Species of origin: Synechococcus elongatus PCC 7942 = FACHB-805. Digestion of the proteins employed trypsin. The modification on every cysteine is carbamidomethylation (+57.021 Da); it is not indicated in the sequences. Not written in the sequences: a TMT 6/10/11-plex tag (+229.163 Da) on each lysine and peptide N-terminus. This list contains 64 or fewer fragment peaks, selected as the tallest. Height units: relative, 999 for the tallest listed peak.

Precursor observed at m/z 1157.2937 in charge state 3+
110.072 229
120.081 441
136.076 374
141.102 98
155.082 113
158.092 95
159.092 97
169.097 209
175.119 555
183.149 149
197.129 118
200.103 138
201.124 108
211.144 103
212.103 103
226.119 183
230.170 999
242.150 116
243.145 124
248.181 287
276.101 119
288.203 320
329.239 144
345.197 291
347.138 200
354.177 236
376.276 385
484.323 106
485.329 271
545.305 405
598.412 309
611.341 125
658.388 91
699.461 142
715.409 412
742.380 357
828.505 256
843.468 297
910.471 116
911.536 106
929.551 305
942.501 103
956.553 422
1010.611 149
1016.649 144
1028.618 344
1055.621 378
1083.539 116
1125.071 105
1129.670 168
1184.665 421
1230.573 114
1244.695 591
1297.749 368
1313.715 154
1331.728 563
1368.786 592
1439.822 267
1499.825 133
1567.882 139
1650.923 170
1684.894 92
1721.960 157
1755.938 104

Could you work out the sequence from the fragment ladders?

The precursor ion at m/z 1157.2937 carries charge 3+, so its neutral mass is 3468.859 Da.

The y series is read from the C-terminus and starts from water plus a proton (19.018):
y1 175.119: +156.101 = R
y2 288.203: +113.084 = L/I
y? 545.305: +257.102 = a mass that would fit A + W, or C(+57.02) + P, or E + Q
y? 658.388: +113.083 = L/I
y? 715.409: +57.021 = G
y? 843.468: +128.059 = Q
y? 956.553: +113.085 = L/I
y? 1055.621: +99.068 = V
y? 1184.665: +129.044 = E
y? 1297.749: +113.084 = L/I
y? 1368.786: +71.037 = A
y? 1439.822: +71.036 = A
y? 1567.882: +128.060 = Q
The last y ion falls 1901.98 short of MH+, which corresponds to a stretch that the mass alone does not identify

b fragments, read from the N-terminus, starting with one proton (1.007):
b1 329.239: +328.232 = V with the terminal +229.16
b? 485.329: +156.090 = a mass that would fit R, or G + V
b? 598.412: +113.083 = L/I
b? 699.461: +101.049 = T
b? 828.505: +129.044 = E
b? 929.551: +101.046 = T
b? 1028.618: +99.067 = V
b? 1129.670: +101.052 = T
b? 1244.695: +115.025 = D
b? 1331.728: +87.033 = S
b? 1499.825: +168.097 = a mass that would fit A + P
b? 1684.894: +185.069 = a mass that would fit A + N, or G + Q
b? 1755.938: +71.044 = A

b 1755.938 plus y 1567.882 differs from the neutral mass plus two protons by 147.05 = M(+15.99)

Result: V[gap 156.090]LTETVTDS[gap 168.097][gap 185.069]AM(ox)QAALEVLQGL[gap 257.102]LR, incomplete where a mass is shown. Read L as L or I.

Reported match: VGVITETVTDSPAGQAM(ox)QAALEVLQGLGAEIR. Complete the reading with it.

156.090: GV, 156.090 by calculation
168.097: PA, 168.090 by calculation
185.069: GQ, 185.080 by calculation
257.102: GAE, 257.101 by calculation
Calculated mass 3468.834 Da; observed 3468.859 Da.

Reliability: 99%
Peak annotations:
y1	175.119
y2	288.203
y5	545.305
y6	658.388
y7	715.409
y8	843.468
y9	956.553
y10	1055.621
y11	1184.665
y12	1297.749
y13	1368.786
y14	1439.822
y15	1567.882
b1	329.239
b3	485.329
b4	598.412
b5	699.461
b6	828.505
b7	929.551
b8	1028.618
b9	1129.670
b10	1244.695
b11	1331.728
b13	1499.825
b15	1684.894
b16	1755.938
y1-NH3	158.092
y16-CH4SO	1650.923
y17-CH4SO	1721.960
b7-H2O	911.536
b8-H2O	1010.611
b11-H2O	1313.715
int PA-CO	141.102
int PA	169.097
int QA	200.103
int TV	201.124
int PAG	226.119
int LQ	242.150
int M(ox)Q	276.101
int QAM(ox)	347.138
int PAGQ	354.177
tag ion	230.170